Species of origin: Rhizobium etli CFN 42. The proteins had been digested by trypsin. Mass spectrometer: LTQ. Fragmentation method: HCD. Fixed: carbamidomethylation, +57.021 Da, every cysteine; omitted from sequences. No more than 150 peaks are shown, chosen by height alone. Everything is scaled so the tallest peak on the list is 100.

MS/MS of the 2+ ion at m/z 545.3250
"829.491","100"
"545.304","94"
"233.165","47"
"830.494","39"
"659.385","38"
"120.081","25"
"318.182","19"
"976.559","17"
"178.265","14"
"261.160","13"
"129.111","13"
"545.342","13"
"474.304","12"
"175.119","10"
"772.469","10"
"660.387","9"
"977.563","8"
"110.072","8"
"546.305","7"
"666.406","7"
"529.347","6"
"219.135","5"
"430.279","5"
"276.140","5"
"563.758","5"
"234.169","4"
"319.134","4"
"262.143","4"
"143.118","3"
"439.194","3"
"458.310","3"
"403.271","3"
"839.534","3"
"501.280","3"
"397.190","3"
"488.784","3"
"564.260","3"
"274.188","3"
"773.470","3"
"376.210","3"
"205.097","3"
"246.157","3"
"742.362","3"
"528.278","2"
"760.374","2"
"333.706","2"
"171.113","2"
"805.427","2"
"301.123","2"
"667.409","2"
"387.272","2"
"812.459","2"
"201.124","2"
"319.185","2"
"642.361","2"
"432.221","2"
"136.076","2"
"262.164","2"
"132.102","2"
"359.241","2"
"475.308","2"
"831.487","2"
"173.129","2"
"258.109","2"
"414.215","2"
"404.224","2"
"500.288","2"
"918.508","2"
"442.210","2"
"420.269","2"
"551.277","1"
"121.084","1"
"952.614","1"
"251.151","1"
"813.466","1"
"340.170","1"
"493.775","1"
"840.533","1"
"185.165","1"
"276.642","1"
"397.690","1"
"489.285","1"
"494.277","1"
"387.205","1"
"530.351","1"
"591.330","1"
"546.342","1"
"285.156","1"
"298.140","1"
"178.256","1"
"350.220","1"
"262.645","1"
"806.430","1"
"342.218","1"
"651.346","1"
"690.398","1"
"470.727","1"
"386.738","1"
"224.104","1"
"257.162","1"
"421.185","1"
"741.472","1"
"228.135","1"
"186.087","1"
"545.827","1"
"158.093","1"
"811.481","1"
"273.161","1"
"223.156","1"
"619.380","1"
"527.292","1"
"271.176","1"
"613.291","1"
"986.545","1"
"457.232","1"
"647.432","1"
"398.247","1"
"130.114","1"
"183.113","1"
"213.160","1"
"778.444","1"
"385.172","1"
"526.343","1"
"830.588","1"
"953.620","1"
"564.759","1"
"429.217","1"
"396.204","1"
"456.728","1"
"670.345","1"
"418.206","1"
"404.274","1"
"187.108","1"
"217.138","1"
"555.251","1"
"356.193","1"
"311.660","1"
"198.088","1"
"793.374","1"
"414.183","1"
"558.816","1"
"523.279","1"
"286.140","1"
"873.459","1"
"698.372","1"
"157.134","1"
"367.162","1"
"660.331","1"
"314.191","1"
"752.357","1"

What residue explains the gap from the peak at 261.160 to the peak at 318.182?
Taking the difference yields 57.022, in agreement with glycine (G), residue mass 57.021.

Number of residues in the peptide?
It contains 10 residues.

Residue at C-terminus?
Residue: arginine (R).

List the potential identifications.
LFGLNASIVR, 99%

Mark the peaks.
175.119 (y1), 274.188 (y2), 387.272 (y3), 474.304 (y4), 659.385 (y6), 772.469 (y7), 386.738 (y7^2+), 829.491 (y8), 976.559 (y9), 488.784 (y9^2+), 261.160 (b2), 318.182 (b3), 158.093 (y1-17), 257.162 (y2-17), 642.361 (y6-17), 811.481 (y8-18), 812.459 (y8-17), 528.278 (b5-17), 233.165 (a2), 143.118 (internal GL-28), 171.113 (internal GL), 173.129 (internal SI-28), 183.113 (internal SI-18), 185.165 (internal IV-28), 186.087 (internal NA), 201.124 (internal SI), 205.097 (internal FG), 213.160 (internal IV), 228.135 (internal LN), 285.156 (internal GLN), 356.193 (internal GLNA), 120.081 (imm(F)), 121.084 (imm(F) isotope), 234.169 (a2 isotope), 262.164 (b2 isotope), 319.185 (b3 isotope), 475.308 (y4 isotope), 489.285 (y9^2+ isotope), 660.387 (y6 isotope), 773.470 (y7 isotope), 813.466 (y8-17 isotope), 830.494 (y8 isotope), 977.563 (y9 isotope)

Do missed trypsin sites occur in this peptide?
No, none.

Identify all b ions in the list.
b2 and b3.

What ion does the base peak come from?
The peak at m/z 829.491 is y8: the last 8 residues (GLNASIVR), charge 1+.